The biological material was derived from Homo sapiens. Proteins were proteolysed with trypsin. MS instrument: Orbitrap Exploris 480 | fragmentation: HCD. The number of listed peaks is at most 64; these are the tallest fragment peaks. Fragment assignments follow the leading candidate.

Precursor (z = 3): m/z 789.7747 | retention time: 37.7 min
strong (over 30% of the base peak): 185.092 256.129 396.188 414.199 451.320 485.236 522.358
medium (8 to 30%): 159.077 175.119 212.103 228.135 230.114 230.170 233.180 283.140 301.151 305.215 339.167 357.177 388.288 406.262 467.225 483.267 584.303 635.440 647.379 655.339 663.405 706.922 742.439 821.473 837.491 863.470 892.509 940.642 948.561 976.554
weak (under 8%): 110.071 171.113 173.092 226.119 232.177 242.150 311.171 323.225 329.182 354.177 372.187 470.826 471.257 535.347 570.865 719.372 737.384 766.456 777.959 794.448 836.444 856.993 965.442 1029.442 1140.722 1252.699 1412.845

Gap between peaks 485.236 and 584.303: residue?
Observed difference: 99.067. Matching residue: valine (V). Residue mass: 99.068.

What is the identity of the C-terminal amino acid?
It is lysine (K).

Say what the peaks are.
- internal TG, 159.077
- internal AV, 171.113
- internal AT, 173.092
- b2, 185.092
- internal ATG-H2O, 212.103
- a3, 228.135
- internal ATG, 230.114
- internal AVA, 242.150
- b3, 256.129
- internal AATG, 301.151
- tag ion, 305.215
- a4, 329.182
- b4-H2O, 339.167
- b4, 357.177
- b5-H2O, 396.188
- b5, 414.199
- y1, 451.320
- b6-H2O, 467.225
- y3^2+, 470.826
- b6, 485.236
- y4^2+, 535.347
- y5^2+, 570.865
- b7, 584.303
- b8, 655.339
- y7^2+, 663.405
- y8^2+, 706.922
- y9^2+, 742.439
- y10^2+, 777.959
- y11^2+, 821.473
- y12^2+, 856.993
- y13^2+, 892.509
- y3, 940.642
- y5, 1140.722
- y8, 1412.845

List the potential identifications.
(+42.01)-AAATGAVAASAASGQAEGK(+304.21)K(+304.21), 99%